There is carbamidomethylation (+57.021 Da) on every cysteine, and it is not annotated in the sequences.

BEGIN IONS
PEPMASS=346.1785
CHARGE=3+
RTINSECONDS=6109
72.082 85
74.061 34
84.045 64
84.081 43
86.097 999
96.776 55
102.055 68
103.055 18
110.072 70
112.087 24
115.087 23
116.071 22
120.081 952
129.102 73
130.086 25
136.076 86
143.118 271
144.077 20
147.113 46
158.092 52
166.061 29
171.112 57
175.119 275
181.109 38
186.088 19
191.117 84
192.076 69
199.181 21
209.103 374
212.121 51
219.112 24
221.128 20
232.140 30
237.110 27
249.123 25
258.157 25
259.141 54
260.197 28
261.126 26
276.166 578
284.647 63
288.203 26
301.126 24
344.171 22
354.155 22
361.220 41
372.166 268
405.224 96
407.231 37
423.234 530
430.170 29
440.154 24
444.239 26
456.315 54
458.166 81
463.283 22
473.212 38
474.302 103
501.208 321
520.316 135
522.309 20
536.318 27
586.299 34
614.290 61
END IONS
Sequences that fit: {"AHYELFTR": "99%"}
Molecular formula: C48H69N13O13 | Matched intensity: 75% | Cleavages seen: 6 of 7 | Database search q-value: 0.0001 | Order not shown by the fragments: A1-H2
Identified fragments: 86.097 immonium L/I; 120.081 immonium F; 276.166 y_2; 423.234 y_3; 209.103 b_2; 501.208 b_4; 175.119 y_1; 372.166 b_3; 405.224 y_3-H2O; 136.076 immonium Y; 110.072 immonium H; 102.055 immonium E; 84.045 immonium E-H2O; 614.290 b_5; 259.141 y_2-NH3; 158.092 y_1-NH3; 212.121 y_3++; 181.109 a_2; 473.212 a_4; 74.061 immonium T; 586.299 a_5; 430.170 int(HYE); 536.318 y_4; 258.157 y_2-H2O; 249.123 int(FT); 301.126 int(HY); 112.087 immonium R-NH3; 354.155 b_3-H2O; 344.171 a_3; 221.128 int(FT-CO)

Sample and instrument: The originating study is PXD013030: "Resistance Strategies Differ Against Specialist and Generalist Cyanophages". Sample conditions: organism: Synechococcus; treatment: cyanophage infection. Digest: trypsin. Peptides were fragmented with HCD and the spectra were recorded on Q Exactive.